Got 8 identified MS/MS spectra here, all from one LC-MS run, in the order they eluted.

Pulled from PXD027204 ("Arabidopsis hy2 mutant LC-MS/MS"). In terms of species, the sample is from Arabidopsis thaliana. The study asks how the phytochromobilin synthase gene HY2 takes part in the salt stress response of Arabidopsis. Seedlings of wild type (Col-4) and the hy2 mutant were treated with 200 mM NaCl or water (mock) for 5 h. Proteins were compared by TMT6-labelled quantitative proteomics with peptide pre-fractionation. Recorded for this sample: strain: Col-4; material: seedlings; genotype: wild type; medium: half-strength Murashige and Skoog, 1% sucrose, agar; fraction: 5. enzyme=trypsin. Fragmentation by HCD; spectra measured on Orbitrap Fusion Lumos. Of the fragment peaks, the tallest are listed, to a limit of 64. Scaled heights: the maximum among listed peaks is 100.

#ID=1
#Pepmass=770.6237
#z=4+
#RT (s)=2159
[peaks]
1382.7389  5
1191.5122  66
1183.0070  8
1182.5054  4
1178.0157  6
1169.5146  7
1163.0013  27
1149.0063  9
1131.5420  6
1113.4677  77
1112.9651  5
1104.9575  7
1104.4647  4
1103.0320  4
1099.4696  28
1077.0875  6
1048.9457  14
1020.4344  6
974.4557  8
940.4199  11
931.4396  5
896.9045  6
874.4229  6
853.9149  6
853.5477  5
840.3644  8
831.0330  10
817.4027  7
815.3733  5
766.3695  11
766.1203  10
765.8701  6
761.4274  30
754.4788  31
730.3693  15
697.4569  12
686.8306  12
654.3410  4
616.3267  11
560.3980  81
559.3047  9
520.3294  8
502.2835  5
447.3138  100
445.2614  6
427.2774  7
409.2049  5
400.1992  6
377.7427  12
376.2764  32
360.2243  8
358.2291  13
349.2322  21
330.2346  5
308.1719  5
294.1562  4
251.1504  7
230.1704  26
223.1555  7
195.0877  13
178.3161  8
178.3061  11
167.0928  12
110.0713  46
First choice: (tmt)-QSGGGNSGGGGGGGRPC(cam)YSC(cam)GEVGHLAK(tmt) isolated at M+1, very high
Residues the ladder does not order: G10-R15, P16-C17
Peaks accounted for: 376.2764 y1 | 447.3138 y2 | 560.3980 y3 | 697.4569 y4 | 349.2322 y4²⁺ | 754.4788 y5 | 377.7427 y5²⁺ | 853.5477 y6 | 427.2774 y6²⁺ | 853.9149 y13²⁺ | 1103.0320 y20²⁺ | 1131.5420 y21²⁺ | 358.2291 b1 | 445.2614 b2 | 502.2835 b3 | 559.3047 b4 | 616.3267 b5 | 730.3693 b6 | 817.4027 b7 | 874.4229 b8 | 931.4396 b9 | 686.8306 b15²⁺ | 815.3733 b17²⁺ | 896.9045 b18²⁺ | 940.4199 b19²⁺ | 1020.4344 b20²⁺ | 1048.9457 b21²⁺ | 1113.4677 b22²⁺ | 1163.0013 b23²⁺ | 1191.5122 b24²⁺ | 840.3644 b25³⁺ | 1104.4647 b22-H2O²⁺ | 1104.9575 b22-NH3²⁺ | 1182.5054 b24-H2O²⁺ | 1183.0070 b24-NH3²⁺ | 330.2346 a1 | 765.8701 precursor-H2O⁴⁺ | 766.1203 precursor-NH3⁴⁺ | 167.0928 internal-GH-CO | 195.0877 internal-GH | 223.1555 internal-HL-CO | 251.1504 internal-HL | 294.1562 internal-VGH | 308.1719 internal-GHL | 110.0713 imm(H) | 230.1704 whole tag | 766.3695 precursor-NH3⁴⁺ M+1

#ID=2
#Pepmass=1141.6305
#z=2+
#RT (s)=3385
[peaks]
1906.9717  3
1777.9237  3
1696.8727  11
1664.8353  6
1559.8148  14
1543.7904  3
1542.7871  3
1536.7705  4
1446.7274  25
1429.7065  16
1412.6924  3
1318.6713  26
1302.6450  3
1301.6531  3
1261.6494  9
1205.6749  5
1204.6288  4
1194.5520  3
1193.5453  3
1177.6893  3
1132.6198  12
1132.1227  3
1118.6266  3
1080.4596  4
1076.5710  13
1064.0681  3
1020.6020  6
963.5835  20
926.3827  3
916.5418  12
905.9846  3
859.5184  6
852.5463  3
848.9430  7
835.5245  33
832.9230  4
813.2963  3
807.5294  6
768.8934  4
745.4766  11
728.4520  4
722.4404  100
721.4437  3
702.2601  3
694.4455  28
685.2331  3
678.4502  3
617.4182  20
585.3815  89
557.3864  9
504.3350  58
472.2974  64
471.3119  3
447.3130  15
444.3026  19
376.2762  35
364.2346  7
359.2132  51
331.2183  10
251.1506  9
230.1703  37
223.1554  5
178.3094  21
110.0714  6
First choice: (tmt)-EILHIQGGQC(cam)GNQIGAK(tmt) isolated at M+1, very high
Residues the ladder does not order: none
Peaks accounted for: 376.2762 y1 | 447.3130 y2 | 504.3350 y3 | 617.4182 y4 | 745.4766 y5 | 859.5184 y6 | 916.5418 y7 | 1076.5710 y8 | 1204.6288 y9 | 1261.6494 y10 | 1318.6713 y11 | 1446.7274 y12 | 1559.8148 y13 | 1696.8727 y14 | 848.9430 y14²⁺ | 359.2132 b1 | 472.2974 b2 | 585.3815 b3 | 722.4404 b4 | 835.5245 b5 | 963.5835 b6 | 1020.6020 b7 | 1205.6749 b9 | 1536.7705 b12 | 768.8934 b12²⁺ | 1664.8353 b13 | 832.9230 b13²⁺ | 1777.9237 b14 | 728.4520 y5-NH3 | 1301.6531 y11-NH3 | 1429.7065 y12-NH3 | 1542.7871 y13-NH3 | 331.2183 a1 | 444.3026 a2 | 557.3864 a3 | 694.4455 a4 | 807.5294 a5 | 1177.6893 a9 | 1132.1227 precursor-H2O²⁺ | 1132.6198 precursor-NH3²⁺ | 223.1554 internal-LH-CO | 251.1506 internal-LH | 364.2346 internal-ILH | 110.0714 imm(H) | 230.1703 whole tag | 1302.6450 y11-NH3 M+1 | 1543.7904 y13-NH3 M+1

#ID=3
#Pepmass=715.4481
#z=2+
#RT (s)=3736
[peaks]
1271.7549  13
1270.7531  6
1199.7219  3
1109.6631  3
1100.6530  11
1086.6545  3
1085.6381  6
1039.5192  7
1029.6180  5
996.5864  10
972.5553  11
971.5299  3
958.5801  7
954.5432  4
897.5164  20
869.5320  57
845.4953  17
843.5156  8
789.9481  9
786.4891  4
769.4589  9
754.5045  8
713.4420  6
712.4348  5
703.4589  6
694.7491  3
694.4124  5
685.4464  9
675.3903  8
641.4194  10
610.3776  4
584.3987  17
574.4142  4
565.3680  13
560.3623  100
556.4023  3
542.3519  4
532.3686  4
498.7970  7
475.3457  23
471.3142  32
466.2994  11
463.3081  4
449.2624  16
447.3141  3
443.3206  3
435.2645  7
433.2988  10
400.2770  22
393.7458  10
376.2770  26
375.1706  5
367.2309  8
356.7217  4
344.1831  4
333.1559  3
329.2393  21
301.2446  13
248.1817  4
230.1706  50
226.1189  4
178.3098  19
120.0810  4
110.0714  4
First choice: (tmt)-VAAIGLDPSK(tmt) isolated at M+1, very high
Residues the ladder does not order: none
Peaks accounted for: 376.2770 y1 | 463.3081 y2 | 560.3623 y3 | 675.3903 y4 | 845.4953 y6 | 958.5801 y7 | 1029.6180 y8 | 1100.6530 y9 | 329.2393 b1 | 400.2770 b2 | 471.3142 b3 | 584.3987 b4 | 641.4194 b5 | 754.5045 b6 | 869.5320 b7 | 542.3519 y3-H2O | 301.2446 a1 | 443.3206 a3 | 556.4023 a4 | 230.1706 whole tag

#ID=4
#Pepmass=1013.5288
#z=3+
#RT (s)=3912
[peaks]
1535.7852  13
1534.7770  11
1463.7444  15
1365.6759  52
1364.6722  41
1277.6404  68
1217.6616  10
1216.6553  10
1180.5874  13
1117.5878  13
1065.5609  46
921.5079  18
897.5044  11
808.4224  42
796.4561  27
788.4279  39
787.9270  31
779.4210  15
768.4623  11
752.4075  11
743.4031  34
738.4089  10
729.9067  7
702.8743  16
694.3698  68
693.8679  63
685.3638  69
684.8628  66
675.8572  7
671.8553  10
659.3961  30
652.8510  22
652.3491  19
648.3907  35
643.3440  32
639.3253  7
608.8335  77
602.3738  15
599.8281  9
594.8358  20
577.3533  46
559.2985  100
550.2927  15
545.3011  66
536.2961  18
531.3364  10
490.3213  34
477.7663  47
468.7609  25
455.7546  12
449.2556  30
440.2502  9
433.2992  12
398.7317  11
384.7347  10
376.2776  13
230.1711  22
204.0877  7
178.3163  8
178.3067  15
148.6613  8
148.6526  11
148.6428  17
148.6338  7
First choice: (tmt)-STLAGHTGYVSTVAVSPDGSLC(cam)ASGGK(tmt) isolated at M+1, very high
Residues the ladder does not order: S1-L3, G19-S20
Peaks accounted for: 376.2776 y1 | 433.2992 y2 | 490.3213 y3 | 577.3533 y4 | 648.3907 y5 | 808.4224 y6 | 921.5079 y7 | 1065.5609 y9 | 1180.5874 y10 | 1277.6404 y11 | 639.3253 y11²⁺ | 1364.6722 y12 | 1463.7444 y13 | 1534.7770 y14 | 531.3364 b3 | 602.3738 b4 | 659.3961 b5 | 796.4561 b6 | 398.7317 b6²⁺ | 897.5044 b7 | 449.2556 b7²⁺ | 477.7663 b8²⁺ | 1117.5878 b9 | 559.2985 b9²⁺ | 1216.6553 b10 | 608.8335 b10²⁺ | 652.3491 b11²⁺ | 702.8743 b12²⁺ | 752.4075 b13²⁺ | 787.9270 b14²⁺ | 440.2502 b7-H2O²⁺ | 468.7609 b8-H2O²⁺ | 550.2927 b9-H2O²⁺ | 599.8281 b10-H2O²⁺ | 643.3440 b11-H2O²⁺ | 693.8679 b12-H2O²⁺ | 743.4031 b13-H2O²⁺ | 768.4623 a6 | 230.1711 whole tag | 652.8510 b11²⁺ M+1 | 694.3698 b12-H2O²⁺ M+1 | 788.4279 b14²⁺ M+1 | 1217.6616 b10 M+1 | 1365.6759 y12 M+1 | 1535.7852 y14 M+1

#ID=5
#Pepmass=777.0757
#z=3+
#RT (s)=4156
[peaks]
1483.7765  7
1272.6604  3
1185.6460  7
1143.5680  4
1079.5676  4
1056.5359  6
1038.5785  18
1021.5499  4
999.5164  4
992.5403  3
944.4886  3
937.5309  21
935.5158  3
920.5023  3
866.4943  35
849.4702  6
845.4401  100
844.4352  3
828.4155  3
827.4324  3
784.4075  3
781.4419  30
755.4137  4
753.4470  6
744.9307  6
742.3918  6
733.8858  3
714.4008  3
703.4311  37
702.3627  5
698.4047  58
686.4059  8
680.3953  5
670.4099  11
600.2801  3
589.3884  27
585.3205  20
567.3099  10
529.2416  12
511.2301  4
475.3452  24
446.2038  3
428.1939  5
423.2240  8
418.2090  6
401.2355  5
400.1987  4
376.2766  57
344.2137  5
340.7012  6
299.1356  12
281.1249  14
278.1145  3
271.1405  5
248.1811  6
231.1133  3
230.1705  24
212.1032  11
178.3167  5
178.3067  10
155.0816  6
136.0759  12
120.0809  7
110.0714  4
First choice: (tmt)-NGPSLM(ox)PGGSFTAYNNVK(tmt) isolated at M+1, very high
Residues the ladder does not order: P3-S4, P7-G8
Peaks accounted for: 376.2766 y1 | 475.3452 y2 | 589.3884 y3 | 703.4311 y4 | 866.4943 y5 | 937.5309 y6 | 1038.5785 y7 | 1185.6460 y8 | 1483.7765 y12 | 742.3918 y12²⁺ | 344.2137 b1 | 401.2355 b2 | 585.3205 b4 | 698.4047 b5 | 845.4401 b6 | 999.5164 b8 | 1056.5359 b9 | 1143.5680 b10 | 686.4059 y4-NH3 | 849.4702 y5-NH3 | 920.5023 y6-NH3 | 1021.5499 y7-NH3 | 733.8858 y12-NH3²⁺ | 567.3099 b4-H2O | 680.3953 b5-H2O | 781.4419 b6-CH4SO | 827.4324 b6-H2O | 828.4155 b6-NH3 | 935.5158 b8-CH4SO | 992.5403 b9-CH4SO | 1079.5676 b10-CH4SO | 670.4099 a5 | 755.4137 precursor-CH4SO³⁺ | 155.0816 internal-GP | 212.1032 internal-PGG | 278.1145 internal-YN | 299.1356 internal-PGGS | 446.2038 internal-PGGSF | 120.0809 imm(F) | 136.0759 imm(Y) | 230.1705 whole tag

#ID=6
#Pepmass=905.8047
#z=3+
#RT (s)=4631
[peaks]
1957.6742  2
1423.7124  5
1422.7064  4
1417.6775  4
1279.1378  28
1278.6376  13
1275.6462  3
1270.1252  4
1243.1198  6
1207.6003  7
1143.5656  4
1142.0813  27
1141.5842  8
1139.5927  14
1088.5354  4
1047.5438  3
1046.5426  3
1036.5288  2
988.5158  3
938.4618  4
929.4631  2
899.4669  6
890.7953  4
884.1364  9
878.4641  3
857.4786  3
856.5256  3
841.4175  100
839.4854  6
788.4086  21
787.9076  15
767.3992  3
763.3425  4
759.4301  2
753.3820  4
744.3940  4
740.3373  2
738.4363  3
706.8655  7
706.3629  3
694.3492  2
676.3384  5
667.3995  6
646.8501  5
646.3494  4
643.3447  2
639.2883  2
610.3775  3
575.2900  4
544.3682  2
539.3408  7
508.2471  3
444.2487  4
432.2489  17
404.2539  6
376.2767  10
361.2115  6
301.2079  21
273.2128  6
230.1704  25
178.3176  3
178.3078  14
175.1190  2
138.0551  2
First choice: (tmt)-AMPNTLMFRPADGNETAGAYK(tmt) isolated at M+2, very high
Residues the ladder does not order: P3-N4, F8-R9, P10-D12, G13-E15
Peaks accounted for: 376.2767 y1 | 539.3408 y2 | 610.3775 y3 | 667.3995 y4 | 738.4363 y5 | 839.4854 y6 | 1139.5927 y9 | 1422.7064 y12 | 1141.5842 y19²⁺ | 301.2079 b1 | 432.2489 b2 | 643.3447 b4 | 744.3940 b5 | 857.4786 b6 | 988.5158 b7 | 646.3494 b9²⁺ | 787.9076 b12²⁺ | 361.2115 y5-NH3²⁺ | 273.2128 a1 | 404.2539 a2 | 899.4669 precursor-NH3³⁺ | 230.1704 whole tag | 646.8501 b9²⁺ M+1 | 788.4086 b12²⁺ M+1 | 1142.0813 y19²⁺ M+1 | 1423.7124 y12 M+1

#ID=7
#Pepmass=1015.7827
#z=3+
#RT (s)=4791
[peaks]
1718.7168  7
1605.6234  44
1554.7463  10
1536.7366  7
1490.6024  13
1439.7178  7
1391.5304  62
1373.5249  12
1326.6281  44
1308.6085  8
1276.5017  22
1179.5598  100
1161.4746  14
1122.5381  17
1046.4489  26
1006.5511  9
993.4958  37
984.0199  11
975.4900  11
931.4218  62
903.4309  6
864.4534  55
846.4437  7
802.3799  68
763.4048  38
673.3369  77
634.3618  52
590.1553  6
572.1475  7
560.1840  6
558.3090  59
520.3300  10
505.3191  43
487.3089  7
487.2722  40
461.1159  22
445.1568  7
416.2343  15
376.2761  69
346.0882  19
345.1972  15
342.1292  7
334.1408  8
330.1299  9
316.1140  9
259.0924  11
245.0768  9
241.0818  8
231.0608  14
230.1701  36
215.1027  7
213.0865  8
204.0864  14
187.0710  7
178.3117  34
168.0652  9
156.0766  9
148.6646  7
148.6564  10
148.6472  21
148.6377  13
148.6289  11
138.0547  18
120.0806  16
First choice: (tmt)-DAAADEEDDDDVDLFGEETEEEK(tmt) isolated at M+1, very high
Residues the ladder does not order: none
Peaks accounted for: 376.2761 y1 | 505.3191 y2 | 634.3618 y3 | 763.4048 y4 | 864.4534 y5 | 993.4958 y6 | 1122.5381 y7 | 1179.5598 y8 | 1326.6281 y9 | 1439.7178 y10 | 1554.7463 y11 | 345.1972 b1 | 416.2343 b2 | 487.2722 b3 | 558.3090 b4 | 673.3369 b5 | 802.3799 b6 | 931.4218 b7 | 1046.4489 b8 | 1161.4746 b9 | 1276.5017 b10 | 1391.5304 b11 | 1490.6024 b12 | 1605.6234 b13 | 1718.7168 b14 | 487.3089 y2-H2O | 846.4437 y5-H2O | 975.4900 y6-H2O | 1308.6085 y9-H2O | 1536.7366 y11-H2O | 1373.5249 b11-H2O | 903.4309 a7 | 187.0710 internal-AD | 215.1027 internal-DV | 231.0608 internal-DD | 241.0818 internal-EE-H2O | 245.0768 internal-DE | 259.0924 internal-EE | 316.1140 internal-ADE | 330.1299 internal-DDV | 334.1408 internal-FGE | 346.0882 internal-DDD | 445.1568 internal-ADEE | 461.1159 internal-DDDD | 120.0806 imm(F) | 230.1701 whole tag

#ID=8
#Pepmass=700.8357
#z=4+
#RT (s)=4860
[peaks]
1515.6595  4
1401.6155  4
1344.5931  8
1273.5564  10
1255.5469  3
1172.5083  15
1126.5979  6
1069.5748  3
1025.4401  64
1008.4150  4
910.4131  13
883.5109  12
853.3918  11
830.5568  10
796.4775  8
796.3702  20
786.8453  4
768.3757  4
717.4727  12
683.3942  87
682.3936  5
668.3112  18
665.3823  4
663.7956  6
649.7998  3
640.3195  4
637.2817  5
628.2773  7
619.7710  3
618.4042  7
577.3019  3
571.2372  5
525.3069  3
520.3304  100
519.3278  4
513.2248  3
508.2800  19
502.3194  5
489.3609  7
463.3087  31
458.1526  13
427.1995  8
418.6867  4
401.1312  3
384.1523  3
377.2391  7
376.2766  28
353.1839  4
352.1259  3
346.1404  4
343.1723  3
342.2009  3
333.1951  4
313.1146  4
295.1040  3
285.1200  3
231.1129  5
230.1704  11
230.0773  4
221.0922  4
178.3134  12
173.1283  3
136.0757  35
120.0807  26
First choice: (tmt)-FMC(cam)QGGDFTAGNGTGGESIYGSK(tmt) isolated at M+1, very high
Residues the ladder does not order: G13-T14, G16-E17
Peaks accounted for: 376.2766 y1 | 463.3087 y2 | 520.3304 y3 | 683.3942 y4 | 342.2009 y4²⁺ | 796.4775 y5 | 883.5109 y6 | 1069.5748 y8 | 1126.5979 y9 | 377.2391 b1 | 508.2800 b2 | 668.3112 b3 | 796.3702 b4 | 853.3918 b5 | 910.4131 b6 | 1025.4401 b7 | 1172.5083 b8 | 1273.5564 b9 | 1344.5931 b10 | 1401.6155 b11 | 1515.6595 b12 | 502.3194 y3-H2O | 665.3823 y4-H2O | 333.1951 y4-H2O²⁺ | 1008.4150 b7-NH3 | 1255.5469 b9-H2O | 640.3195 a3 | 768.3757 a4 | 221.0922 internal-YG | 230.0773 internal-GGD | 120.0807 imm(F) | 136.0757 imm(Y) | 230.1704 whole tag